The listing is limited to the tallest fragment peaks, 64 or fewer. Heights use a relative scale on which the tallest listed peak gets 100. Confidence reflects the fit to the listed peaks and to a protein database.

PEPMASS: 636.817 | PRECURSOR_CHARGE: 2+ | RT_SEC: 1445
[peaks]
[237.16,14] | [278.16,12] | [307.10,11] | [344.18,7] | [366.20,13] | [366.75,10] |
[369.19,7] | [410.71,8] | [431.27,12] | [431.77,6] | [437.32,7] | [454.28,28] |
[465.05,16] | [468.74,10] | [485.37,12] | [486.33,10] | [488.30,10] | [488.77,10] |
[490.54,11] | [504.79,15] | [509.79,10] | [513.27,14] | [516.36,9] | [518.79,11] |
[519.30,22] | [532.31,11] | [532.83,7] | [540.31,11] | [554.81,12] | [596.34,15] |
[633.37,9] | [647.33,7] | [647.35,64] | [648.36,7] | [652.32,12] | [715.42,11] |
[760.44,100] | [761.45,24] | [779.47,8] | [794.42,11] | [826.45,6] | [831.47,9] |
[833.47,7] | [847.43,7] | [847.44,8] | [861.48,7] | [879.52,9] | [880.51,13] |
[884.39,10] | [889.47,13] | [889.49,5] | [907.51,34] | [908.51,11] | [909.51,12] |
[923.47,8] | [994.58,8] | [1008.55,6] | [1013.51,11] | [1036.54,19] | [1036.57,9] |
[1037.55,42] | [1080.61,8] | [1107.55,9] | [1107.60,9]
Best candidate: FLRDDLFEAF
Match confidence: 0.99
Share of listed intensity explained: 40%; Cleavages seen: 6 of 9; From protein: Ammonia transport outward protein 2 (ATO2, P32907); Position in protein: 61-70; Neutral mass: 1271.619 Da; Cleavage: one end was not made by the enzyme; Order not shown by the fragments: F1-D4
Interpreted peaks: 760.44 (b(6)) | 647.35 (b(5)) | 907.51 (b(7)) | 761.45 (b(6) 13C) | 1036.54 (b(8)) | 237.16 (y(2)) | 513.27 (y(4)) | 889.47 (b(7)-H2O) | 366.20 (y(3)) | 908.51 (b(7) 13C) | 532.31 (b(4)) | 1107.60 (b(9)) | 879.52 (a(7)) | 994.58 (y(8)-H2O) | 648.36 (b(5) 13C) | 1008.55 (a(8))

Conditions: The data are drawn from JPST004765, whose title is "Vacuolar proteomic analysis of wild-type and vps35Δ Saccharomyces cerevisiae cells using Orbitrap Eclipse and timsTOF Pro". Organism of origin: Saccharomyces cerevisiae. Sample conditions: strain: BY4741; material: isolated vacuoles; genotype: wild type; time: stationary phase. Protease: trypsin. Fragment tolerance: 0.5 m/z.